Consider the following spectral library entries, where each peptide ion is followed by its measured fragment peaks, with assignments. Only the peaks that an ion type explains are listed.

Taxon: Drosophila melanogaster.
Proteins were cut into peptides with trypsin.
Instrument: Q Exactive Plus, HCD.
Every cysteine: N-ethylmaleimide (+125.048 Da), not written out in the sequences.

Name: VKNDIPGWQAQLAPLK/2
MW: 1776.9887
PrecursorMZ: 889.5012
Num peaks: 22
129.102 251 y1-18
147.113 80 y1
211.144 47 b2-17
228.171 84 b2
342.213 55 b3
343.161 140 internal NDI
357.250 211 y3
428.287 50 y4
457.241 133 b4
471.257 117 internal KNDI
542.332 99 a5
553.297 57 b5-17
570.325 297 b5
604.845 34 y11(2+)
668.314 48 internal PGWQAQ
839.967 39 y15(2+)
868.527 41 y8
1111.626 41 y10
1208.679 999 y11
1321.772 52 y12
1421.757 64 b13
1550.831 89 y14
ID confidence: 99%

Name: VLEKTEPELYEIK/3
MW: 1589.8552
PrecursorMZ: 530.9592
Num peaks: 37
129.102 999 y1-18
130.087 137 y1-17
136.076 258 imm Y
147.113 321 y1
185.165 983 a2
213.160 282 b2
227.103 81 internal EP
240.135 418 internal EK-18
243.134 114 internal LE
258.145 141 internal EK
260.197 420 y2
277.155 70 internal LY
293.113 97 internal YE
341.182 75 internal EKT-18
359.192 69 internal EKT
371.228 118 y3-18
389.239 117 y3
406.197 84 internal ELY
446.245 248 y7(2+)
552.304 350 y4
625.336 260 y10(2+)
632.293 92 internal PELYE
665.386 271 y5
680.852 238 y11-18(2+)
682.378 82 b6-18
689.858 198 y11(2+)
700.388 136 b6
737.395 70 y12-18(2+)
737.896 86 y12-18(2+) 13C
746.401 336 y12(2+)
794.427 119 y6
891.482 622 y7
926.481 130 b8
1020.523 128 y8
1103.561 80 y9-18
1121.572 324 y9
1249.668 56 y10
ID confidence: 99%

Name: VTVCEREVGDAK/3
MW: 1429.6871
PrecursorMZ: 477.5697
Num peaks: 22
129.102 440 y1-18
130.086 175 y1-17
147.113 280 y1
173.129 619 a2
183.113 100 b2-18
200.139 90 y2-18
201.124 406 b2
218.150 817 y2
282.181 65 b3-18
387.710 25 y7(2+)
390.199 46 y4
452.230 25 y8(2+)
489.268 33 y5
566.259 347 y9(2+)
606.788 29 y10-18(2+)
607.285 39 b10(2+)
615.793 939 y10(2+)
657.313 24 y11-18(2+)
666.317 999 y11(2+)
1113.501 33 y9-18
1114.485 255 y9-17
1131.511 69 y9
ID confidence: 99%